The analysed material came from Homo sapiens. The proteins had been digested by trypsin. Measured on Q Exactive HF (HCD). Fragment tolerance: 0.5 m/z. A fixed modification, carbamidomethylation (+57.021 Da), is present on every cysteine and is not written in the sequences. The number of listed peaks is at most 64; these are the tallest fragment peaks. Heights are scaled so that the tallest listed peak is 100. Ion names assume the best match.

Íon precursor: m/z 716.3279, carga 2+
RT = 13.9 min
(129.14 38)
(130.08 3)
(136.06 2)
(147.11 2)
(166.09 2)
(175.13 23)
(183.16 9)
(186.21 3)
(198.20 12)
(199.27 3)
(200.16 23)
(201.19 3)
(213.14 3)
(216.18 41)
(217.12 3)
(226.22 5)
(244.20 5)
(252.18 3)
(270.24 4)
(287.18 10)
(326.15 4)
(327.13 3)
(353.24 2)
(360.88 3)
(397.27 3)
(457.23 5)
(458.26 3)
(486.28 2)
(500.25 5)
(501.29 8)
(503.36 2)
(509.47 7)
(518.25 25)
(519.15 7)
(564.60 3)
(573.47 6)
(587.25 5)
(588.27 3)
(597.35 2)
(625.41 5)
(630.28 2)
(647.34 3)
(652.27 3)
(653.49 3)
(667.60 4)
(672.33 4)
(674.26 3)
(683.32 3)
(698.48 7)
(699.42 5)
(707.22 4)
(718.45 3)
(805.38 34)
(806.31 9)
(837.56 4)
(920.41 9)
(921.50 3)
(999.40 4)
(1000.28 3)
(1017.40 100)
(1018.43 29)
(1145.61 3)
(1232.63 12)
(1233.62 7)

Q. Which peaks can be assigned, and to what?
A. 175.13 y1, 518.25 y4, 647.34 y5, 718.45 y6, 805.38 y7, 920.41 y8, 1017.40 y9, 1145.61 y10, 573.47 y10²⁺, 1232.63 y11, 200.16 b2, 287.18 b3, 501.29 y4-NH3, 630.28 y5-NH3, 999.40 y9-H2O, 183.16 b2-NH3, 270.24 b3-NH3, 397.27 b4-H2O, 519.15 y4 13C, 806.31 y7 13C, 921.50 y8 13C, 1000.28 y9-H2O 13C, 1018.43 y9 13C, 1233.62 y11 13C

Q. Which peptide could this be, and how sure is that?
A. AQSKPDSAEPMDR (confidence 99%)

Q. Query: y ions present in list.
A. y1, y4, y5, y6, y7, y8, y9, y10 and y11.